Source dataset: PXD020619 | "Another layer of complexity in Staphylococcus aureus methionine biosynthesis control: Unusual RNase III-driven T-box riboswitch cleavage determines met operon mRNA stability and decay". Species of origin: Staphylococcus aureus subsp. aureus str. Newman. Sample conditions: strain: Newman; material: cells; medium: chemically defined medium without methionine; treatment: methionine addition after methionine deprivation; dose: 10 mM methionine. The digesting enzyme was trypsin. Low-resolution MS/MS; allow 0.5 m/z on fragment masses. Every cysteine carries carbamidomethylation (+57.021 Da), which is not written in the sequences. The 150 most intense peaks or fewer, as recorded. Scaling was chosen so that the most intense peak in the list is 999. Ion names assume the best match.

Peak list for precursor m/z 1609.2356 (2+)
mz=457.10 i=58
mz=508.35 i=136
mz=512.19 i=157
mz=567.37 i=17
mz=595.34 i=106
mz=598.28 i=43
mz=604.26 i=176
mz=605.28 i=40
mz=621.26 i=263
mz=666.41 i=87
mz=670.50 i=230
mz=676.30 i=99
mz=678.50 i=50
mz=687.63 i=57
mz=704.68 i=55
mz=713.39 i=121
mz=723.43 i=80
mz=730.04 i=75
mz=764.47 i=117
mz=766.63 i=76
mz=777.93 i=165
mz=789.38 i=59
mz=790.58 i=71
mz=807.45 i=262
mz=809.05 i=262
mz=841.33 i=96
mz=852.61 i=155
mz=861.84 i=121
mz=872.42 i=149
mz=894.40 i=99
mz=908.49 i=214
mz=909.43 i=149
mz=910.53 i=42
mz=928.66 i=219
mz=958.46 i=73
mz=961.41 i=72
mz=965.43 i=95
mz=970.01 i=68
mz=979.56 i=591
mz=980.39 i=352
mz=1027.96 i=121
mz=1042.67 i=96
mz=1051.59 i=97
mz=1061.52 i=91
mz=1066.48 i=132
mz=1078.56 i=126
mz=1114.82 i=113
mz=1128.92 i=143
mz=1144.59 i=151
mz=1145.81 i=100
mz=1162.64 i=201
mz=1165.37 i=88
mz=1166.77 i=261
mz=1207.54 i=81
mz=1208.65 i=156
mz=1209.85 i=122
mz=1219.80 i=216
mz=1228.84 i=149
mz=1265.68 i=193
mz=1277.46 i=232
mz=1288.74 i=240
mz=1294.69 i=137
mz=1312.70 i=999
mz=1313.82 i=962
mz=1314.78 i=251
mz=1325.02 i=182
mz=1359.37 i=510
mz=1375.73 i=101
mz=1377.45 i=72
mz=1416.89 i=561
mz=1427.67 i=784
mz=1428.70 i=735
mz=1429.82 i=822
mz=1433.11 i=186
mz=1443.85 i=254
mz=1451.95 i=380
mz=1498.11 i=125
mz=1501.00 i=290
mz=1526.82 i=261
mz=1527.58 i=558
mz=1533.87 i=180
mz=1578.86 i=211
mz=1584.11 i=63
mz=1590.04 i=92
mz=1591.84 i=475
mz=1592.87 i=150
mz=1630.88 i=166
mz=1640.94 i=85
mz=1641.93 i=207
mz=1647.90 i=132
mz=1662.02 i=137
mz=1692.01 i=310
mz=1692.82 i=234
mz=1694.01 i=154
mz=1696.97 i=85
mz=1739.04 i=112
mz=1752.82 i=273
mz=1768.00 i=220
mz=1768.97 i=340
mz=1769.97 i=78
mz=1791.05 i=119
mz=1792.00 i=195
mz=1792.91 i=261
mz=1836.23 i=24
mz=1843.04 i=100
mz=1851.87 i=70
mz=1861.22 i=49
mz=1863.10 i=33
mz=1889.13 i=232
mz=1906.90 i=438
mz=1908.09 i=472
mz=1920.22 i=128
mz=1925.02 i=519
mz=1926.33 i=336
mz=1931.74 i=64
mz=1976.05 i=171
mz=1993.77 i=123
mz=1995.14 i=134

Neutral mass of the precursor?
Mass (neutral) 3216.457 Da, computed as (m/z − 1.00728) × 2.

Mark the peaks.
1312.70: y10, 1313.82: y10 iso1, 1427.67: y11, 1428.70: y11 iso1, 979.56: y8 or b9, 1451.95: y25 2+, 1692.01: b16, 621.26: y5 or a6, 807.45: y6, 1526.82: y12, 1692.82: b16 iso1, 1768.00: y14, 908.49: y7, 1578.86: b15, 909.43: y7 iso1, 1294.69: b12, 1078.56: b10, 1791.05: b17, 764.47: b7, 1061.52: b10-NH3, 1207.54: b11, 789.38: y6-H2O

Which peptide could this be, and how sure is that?
VTDADFDSKVESGVQLVDFWATWCGPCK, confident

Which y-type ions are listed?
y6, y7, y10, y11, y12, y14 and y25.